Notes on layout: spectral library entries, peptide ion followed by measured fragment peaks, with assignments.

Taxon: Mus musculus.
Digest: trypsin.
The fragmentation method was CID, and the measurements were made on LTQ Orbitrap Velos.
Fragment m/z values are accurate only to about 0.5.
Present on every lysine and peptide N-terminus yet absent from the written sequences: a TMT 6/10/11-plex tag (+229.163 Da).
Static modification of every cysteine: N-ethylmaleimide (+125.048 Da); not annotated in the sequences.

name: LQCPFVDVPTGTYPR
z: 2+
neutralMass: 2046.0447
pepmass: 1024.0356
productMz: [343.3, 471.4, 644.3, 699.4, 719.3, 743.5, 791.4, 835.7, 837.2, 857.3, 890.5, 891.4, 892.5, 928.5, 937.6, 942.5, 943.3, 944.0, 946.0, 970.4, 976.7, 988.3, 989.1, 991.4, 992.9, 995.7, 999.1, 999.7, 1002.4, 1003.8, 1004.9, 1005.7, 1006.4, 1007.6, 1008.7, 1015.0, 1015.6, 1041.6, 1042.5, 1077.5, 1078.4, 1100.7, 1118.0, 1121.6, 1125.3, 1157.5, 1158.5, 1159.5, 1186.2, 1190.5, 1221.2, 1227.6, 1229.6, 1256.6, 1257.6, 1281.9, 1304.6, 1348.6, 1403.7, 1575.8, 1576.8, 1704.7, 1890.8, 1891.8]
i: [7, 10, 9, 8, 8, 10, 9, 7, 7, 13, 83, 19, 7, 7, 7, 8, 8, 7, 12, 16, 14, 7, 7, 7, 9, 9, 8, 10, 63, 12, 10, 8, 27, 13, 8, 27, 28, 14, 12, 19, 7, 9, 11, 9, 11, 100, 22, 10, 11, 8, 8, 9, 8, 13, 9, 7, 14, 22, 8, 10, 12, 14, 7, 7]
annotation: ["b1", "b2", null, "b3", null, null, "y7", null, null, null, "y8", "y8 13C", null, null, null, null, null, null, null, null, null, null, null, null, null, null, null, null, null, null, null, null, null, null, null, "precursor-18^2", null, null, "b6", null, null, null, null, null, null, "b7", "b7 13C", null, null, null, null, null, null, "b8", "b8 13C", null, null, "y12", null, null, "y13", "y14", null, null]
Certainty: 0.99

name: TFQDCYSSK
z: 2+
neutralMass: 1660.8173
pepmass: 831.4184
productMz: [331.4, 376.3, 463.4, 478.4, 479.4, 501.0, 509.7, 550.3, 606.4, 649.2, 713.5, 721.3, 722.3, 752.6, 774.3, 775.7, 788.6, 792.6, 798.0, 799.9, 800.9, 808.1, 809.7, 811.8, 816.7, 820.7, 823.0, 824.0, 907.2, 941.4, 942.4, 943.4, 950.2, 951.5, 974.2, 1003.4, 1026.0, 1039.5, 1040.5, 1044.8, 1050.6, 1051.3, 1052.0, 1056.3, 1057.2, 1058.2, 1112.5, 1153.5, 1154.5, 1167.5, 1185.5, 1287.4, 1305.4, 1331.5, 1332.5, 1433.6, 1487.7, 1496.9, 1504.6, 1505.7, 1506.6, 1507.7, 1508.7, 1509.7]
i: [11, 7, 9, 10, 7, 8, 8, 13, 13, 8, 10, 67, 42, 15, 12, 12, 16, 21, 10, 9, 7, 8, 28, 9, 21, 9, 45, 10, 7, 57, 66, 10, 13, 8, 7, 11, 14, 7, 7, 16, 100, 20, 21, 66, 43, 10, 7, 16, 10, 8, 13, 9, 10, 7, 31, 16, 8, 10, 27, 40, 27, 33, 29, 8]
annotation: ["b1", "y1", "y2", "b2", null, null, null, "y3", "b3", null, "y4", "b4", null, null, null, null, null, null, null, null, null, null, null, null, null, null, null, null, null, "y5", null, null, null, null, null, null, null, "y6-17", null, null, null, null, null, "y6", "y6 13C", null, "b6", null, null, "y7-17", null, null, null, "y8", null, null, null, null, null, null, null, null, null, null]
Certainty: 0.99

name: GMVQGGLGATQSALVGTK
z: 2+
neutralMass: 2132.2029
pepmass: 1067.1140
productMz: [376.3, 390.3, 418.3, 477.4, 489.3, 517.3, 534.3, 535.3, 633.4, 634.4, 645.4, 702.4, 746.5, 759.4, 817.6, 844.5, 872.4, 873.5, 904.6, 929.5, 966.5, 989.6, 1000.6, 1023.5, 1032.5, 1035.0, 1036.2, 1037.2, 1039.6, 1045.1, 1046.4, 1049.4, 1058.1, 1059.1, 1101.6, 1133.6, 1211.5, 1229.5, 1230.6, 1261.7, 1262.6, 1316.7, 1369.6, 1374.9, 1387.6, 1388.7, 1431.8, 1488.8, 1489.8, 1490.6, 1500.7, 1501.8, 1502.8, 1599.7, 1600.7, 1601.7, 1616.8, 1656.8, 1715.9, 1757.9, 1975.8, 1976.8, 1977.8, 1979.0]
i: [14, 10, 17, 10, 11, 30, 90, 10, 30, 10, 46, 15, 27, 24, 18, 19, 55, 12, 35, 22, 23, 12, 43, 28, 18, 19, 16, 10, 14, 23, 14, 26, 46, 12, 16, 33, 12, 22, 10, 59, 12, 21, 14, 9, 39, 10, 24, 63, 9, 9, 57, 12, 11, 100, 26, 23, 30, 13, 10, 13, 19, 18, 26, 20]
annotation: ["y1", "a2", "b2", "y2", "a3", "b3", "y3", "y3 13C", "y4", "y4 13C", "b4", "b5", "y5", "b6", "y6", "a7", "b7", "b7 13C", "y7", "b8", null, null, "b9", null, "y8", null, null, null, null, null, null, null, "precursor-18^2", null, "b10", "y9", "b11-18", "b11", "b11 13C", "y11", "y11 13C", "b12", "b13-18", "y12", "b13", "b13 13C", "y13", "y14", "y14 13C", null, "b14", "b14 13C", null, "b15", "b15 13C", null, "y15", "b16", "y16", "b17", null, null, null, null]
Certainty: 0.99

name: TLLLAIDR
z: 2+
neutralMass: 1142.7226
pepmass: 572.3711
productMz: [175.1, 230.2, 273.1, 331.2, 376.2, 386.2, 411.8, 432.3, 444.3, 457.3, 471.4, 472.2, 474.3, 500.3, 502.5, 509.6, 528.3, 530.4, 531.4, 532.4, 533.2, 536.3, 537.2, 541.3, 542.5, 543.3, 544.3, 549.3, 550.4, 551.1, 552.0, 554.3, 555.3, 557.5, 558.3, 563.4, 582.4, 587.4, 615.8, 616.6, 617.5, 632.3, 670.5, 700.4, 710.7, 733.5, 734.9, 741.5, 742.6, 746.6, 768.6, 776.3, 803.8, 804.6, 813.5, 854.6, 914.5, 969.6, 970.6, 985.5, 986.6, 987.6, 988.6, 989.6]
i: [22, 12, 7, 12, 12, 5, 5, 5, 16, 5, 8, 7, 11, 6, 5, 16, 5, 8, 5, 6, 5, 15, 6, 5, 38, 10, 12, 5, 21, 32, 8, 24, 20, 38, 5, 40, 5, 12, 7, 33, 7, 8, 37, 18, 6, 5, 5, 53, 6, 5, 5, 14, 28, 6, 32, 24, 15, 100, 8, 13, 24, 19, 17, 20]
annotation: ["y1", null, "y2-17", "b1", null, "y3-17", null, null, "b2", "y4-17", null, null, "y4", null, null, null, null, null, null, null, null, null, null, null, null, null, null, null, null, null, null, null, null, "b3", "b3 13C", "precursor-18^2", null, "y5", null, null, null, null, "b4", "y6", null, null, null, "b5", "b5 13C", null, null, null, null, null, "y7", "b6", null, "b7", "b7 13C", null, null, null, null, null]
Certainty: 0.99